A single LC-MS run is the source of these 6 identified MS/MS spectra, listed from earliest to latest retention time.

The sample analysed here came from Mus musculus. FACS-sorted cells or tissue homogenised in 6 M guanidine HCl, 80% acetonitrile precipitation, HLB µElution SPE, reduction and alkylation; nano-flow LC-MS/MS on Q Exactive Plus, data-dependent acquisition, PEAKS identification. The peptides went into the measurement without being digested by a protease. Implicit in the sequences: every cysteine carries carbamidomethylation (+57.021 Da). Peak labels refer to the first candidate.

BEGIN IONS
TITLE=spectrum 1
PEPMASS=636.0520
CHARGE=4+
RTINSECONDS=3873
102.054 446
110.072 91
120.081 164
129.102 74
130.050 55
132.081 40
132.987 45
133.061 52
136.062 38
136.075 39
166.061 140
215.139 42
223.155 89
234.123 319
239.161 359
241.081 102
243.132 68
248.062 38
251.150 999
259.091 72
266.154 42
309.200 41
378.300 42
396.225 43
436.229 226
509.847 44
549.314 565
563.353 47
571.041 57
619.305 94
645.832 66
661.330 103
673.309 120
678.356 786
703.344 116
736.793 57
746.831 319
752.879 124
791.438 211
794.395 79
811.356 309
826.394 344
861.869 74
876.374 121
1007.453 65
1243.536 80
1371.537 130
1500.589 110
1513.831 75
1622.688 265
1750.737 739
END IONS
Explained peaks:
102.054	imm. E
110.072	imm. H
120.081	imm. F
133.061	y1
215.139	internal EL-CO
223.155	a2
241.081	internal EE-H2O
243.132	internal EL
251.150	b2
259.091	internal EE
396.225	y6++
436.229	y3
549.314	y4
661.330	y5-NH3
673.309	b12-H2O++
678.356	y5
746.831	b13++
791.438	y6
811.356	b14++
1750.737	b15
Possible identities:
- LHPEDRGQAEETEEELEIRFN (confidence 90%)
Modified residues: none
Chemical formula: C107H165N31O41
Precursor mass error: +0.4 ppm
Backbone bonds with an ion: 8 of 20
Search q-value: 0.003
Neutral mass: 2540.179 Da
Stretches of unproven order: L1-H2, P3-E13, R19-F20

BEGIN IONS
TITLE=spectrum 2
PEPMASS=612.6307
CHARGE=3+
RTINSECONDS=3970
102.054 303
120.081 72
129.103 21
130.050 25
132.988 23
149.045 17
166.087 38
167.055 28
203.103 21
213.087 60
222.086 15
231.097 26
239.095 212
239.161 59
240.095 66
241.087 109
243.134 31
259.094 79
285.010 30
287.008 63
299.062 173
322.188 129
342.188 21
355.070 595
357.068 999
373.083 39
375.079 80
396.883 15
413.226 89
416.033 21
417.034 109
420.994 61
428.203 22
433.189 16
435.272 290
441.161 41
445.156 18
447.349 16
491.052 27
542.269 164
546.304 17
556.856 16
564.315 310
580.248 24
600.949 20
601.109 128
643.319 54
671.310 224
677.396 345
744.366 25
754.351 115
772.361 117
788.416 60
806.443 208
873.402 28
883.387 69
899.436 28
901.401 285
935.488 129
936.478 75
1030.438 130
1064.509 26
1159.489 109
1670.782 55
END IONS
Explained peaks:
102.054	imm. E
120.081	imm. F
166.087	y1
203.103	internal ET-CO
213.087	internal ET-H2O
231.097	internal ET
243.134	internal EL
259.094	internal EE
322.188	y2
342.188	b3
413.226	b4
435.272	y3
542.269	b5
546.304	y4-H2O
564.315	y4
580.248	b10++
643.319	a6
671.310	b6
677.396	y5
744.366	a7
754.351	b7-H2O
772.361	b7
806.443	y6
873.402	a8
883.387	b8-H2O
901.401	b8
935.488	y7
1030.438	b9
1159.489	b10
Possible identities:
- RGQAEETEEELEIRF (confidence 99%)
Modified residues: none
Chemical formula: C77H122N22O30
Precursor mass error: +0.3 ppm
Backbone bonds with an ion: 12 of 14
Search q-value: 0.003
Neutral mass: 1834.870 Da
Stretches of unproven order: R1-Q3

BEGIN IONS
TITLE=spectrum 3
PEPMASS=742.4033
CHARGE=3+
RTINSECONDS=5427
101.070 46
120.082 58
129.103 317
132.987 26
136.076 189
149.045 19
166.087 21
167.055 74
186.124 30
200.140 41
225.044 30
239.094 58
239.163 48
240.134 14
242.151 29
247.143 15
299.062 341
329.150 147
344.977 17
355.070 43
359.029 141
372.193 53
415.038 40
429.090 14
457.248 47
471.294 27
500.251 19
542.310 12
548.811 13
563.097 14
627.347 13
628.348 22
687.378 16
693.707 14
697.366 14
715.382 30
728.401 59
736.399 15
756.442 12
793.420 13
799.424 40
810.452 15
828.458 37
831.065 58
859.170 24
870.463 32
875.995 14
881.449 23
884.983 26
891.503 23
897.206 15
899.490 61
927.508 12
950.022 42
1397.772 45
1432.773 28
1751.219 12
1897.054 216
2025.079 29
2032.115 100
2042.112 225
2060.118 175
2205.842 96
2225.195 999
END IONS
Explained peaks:
101.070	imm. Q
120.082	imm. F
136.076	imm. Y
166.087	y1
329.150	y2
372.193	b3
457.248	y3
500.251	b4
628.348	b5
687.378	a6
697.366	b6-H2O
715.382	b6
728.401	b14++
736.399	prec-H2O+++
799.424	y15++
810.452	b7-H2O
828.458	b7
881.449	y7-NH3
884.983	b17++
899.490	b8
927.508	y17++
1897.054	b18
2032.115	a19
2042.112	b19-H2O
2060.118	b19
2225.195	prec
Possible identities:
- [Gln->pyro-Glu]-QFLQKSLAAATGKQELAKYF (confidence 99%)
Modified residues: cyclisation to pyroglutamate on the N-terminus
Chemical formula: C104H161N25O29
Precursor mass error: -0.5 ppm
Backbone bonds with an ion: 10 of 19
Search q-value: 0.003
Neutral mass: 2224.188 Da
Stretches of unproven order: Q1-L3, A9-Q14, E15-A17

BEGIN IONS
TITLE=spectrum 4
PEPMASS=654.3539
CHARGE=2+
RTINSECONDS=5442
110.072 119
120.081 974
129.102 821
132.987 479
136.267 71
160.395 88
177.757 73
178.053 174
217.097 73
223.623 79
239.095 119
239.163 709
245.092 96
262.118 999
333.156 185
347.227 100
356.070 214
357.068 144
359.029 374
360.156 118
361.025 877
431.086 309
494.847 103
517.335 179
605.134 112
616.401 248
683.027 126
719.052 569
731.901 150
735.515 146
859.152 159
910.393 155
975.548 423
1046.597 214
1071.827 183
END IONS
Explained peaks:
120.081	imm. F
245.092	b2-NH3
262.118	b2
333.156	b3
347.227	y3
360.156	internal PFD
517.335	y5
616.401	y6
975.548	y9
1046.597	y10
Possible identities:
- FNAPFDVGIKLS (confidence 90%)
Modified residues: none
Chemical formula: C62H94N14O17
Precursor mass error: +0.8 ppm
Backbone bonds with an ion: 5 of 11
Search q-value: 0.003
Neutral mass: 1306.693 Da
Stretches of unproven order: F1-N2, P4-D6, G8-I9, K10-S12

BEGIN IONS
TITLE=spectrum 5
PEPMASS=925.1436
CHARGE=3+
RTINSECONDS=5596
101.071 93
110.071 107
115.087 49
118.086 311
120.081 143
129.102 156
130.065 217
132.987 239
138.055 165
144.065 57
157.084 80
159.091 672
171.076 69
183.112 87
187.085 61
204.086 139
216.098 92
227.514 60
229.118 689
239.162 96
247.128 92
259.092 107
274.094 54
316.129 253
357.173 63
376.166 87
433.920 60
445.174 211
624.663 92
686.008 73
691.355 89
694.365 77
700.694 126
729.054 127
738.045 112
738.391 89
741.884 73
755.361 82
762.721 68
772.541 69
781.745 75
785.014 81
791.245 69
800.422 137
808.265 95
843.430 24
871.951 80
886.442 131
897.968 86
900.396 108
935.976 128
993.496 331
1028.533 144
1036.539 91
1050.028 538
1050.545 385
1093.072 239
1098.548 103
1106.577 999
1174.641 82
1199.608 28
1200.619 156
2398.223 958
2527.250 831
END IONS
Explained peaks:
101.071	imm. Q
110.071	imm. H
118.086	y1
120.081	imm. F
159.091	imm. W
216.098	b3
229.118	y2-H2O
247.128	y2
259.092	internal EE
316.129	internal WE
357.173	internal LQD
376.166	y3
741.884	b14++
871.951	b16++
900.396	b8
935.976	b17++
993.496	b18++
1050.028	b19++
1106.577	b20++
1199.608	b21++
2398.223	b21
2527.250	b22
Possible identities:
- SGAQYQQHGRALGKFLQDILWEEV (confidence 90%)
Modified residues: none
Chemical formula: C125H189N35O37
Precursor mass error: +3.8 ppm
Backbone bonds with an ion: 11 of 23
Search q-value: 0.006
Neutral mass: 2772.409 Da
Stretches of unproven order: S1-A3, Q4-H8, G9-K14, F15-L16

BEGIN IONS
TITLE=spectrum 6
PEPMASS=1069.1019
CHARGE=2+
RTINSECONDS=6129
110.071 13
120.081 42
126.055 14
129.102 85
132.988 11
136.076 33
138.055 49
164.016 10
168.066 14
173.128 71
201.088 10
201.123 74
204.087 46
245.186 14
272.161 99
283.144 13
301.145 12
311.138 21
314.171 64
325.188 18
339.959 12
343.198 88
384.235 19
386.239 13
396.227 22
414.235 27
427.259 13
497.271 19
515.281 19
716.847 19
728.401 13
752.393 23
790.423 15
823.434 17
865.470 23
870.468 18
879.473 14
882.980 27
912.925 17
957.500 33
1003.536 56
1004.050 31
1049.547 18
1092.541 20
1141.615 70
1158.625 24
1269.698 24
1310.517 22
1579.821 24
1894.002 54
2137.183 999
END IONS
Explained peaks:
120.081	imm. F
136.076	imm. Y
173.128	a2
201.123	b2
245.186	y2
272.161	b3
314.171	internal ELA
325.188	b4-H2O
343.198	b4
386.239	a5
396.227	b5-H2O
414.235	b5
427.259	y4-H2O
497.271	b6-H2O
515.281	b6
790.423	b15++
957.500	b10
1003.536	b19++
1141.615	b12
1269.698	b13
1579.821	b15
2137.183	prec
Possible identities:
- SLAAATGKQELAKYFLAELL (confidence 99%)
Modified residues: none
Chemical formula: C99H161N23O29
Precursor mass error: +2.9 ppm
Backbone bonds with an ion: 11 of 19
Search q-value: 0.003
Neutral mass: 2136.189 Da
Stretches of unproven order: S1-L2, G7-E10, L11-A12, Y14-F15, L16-E18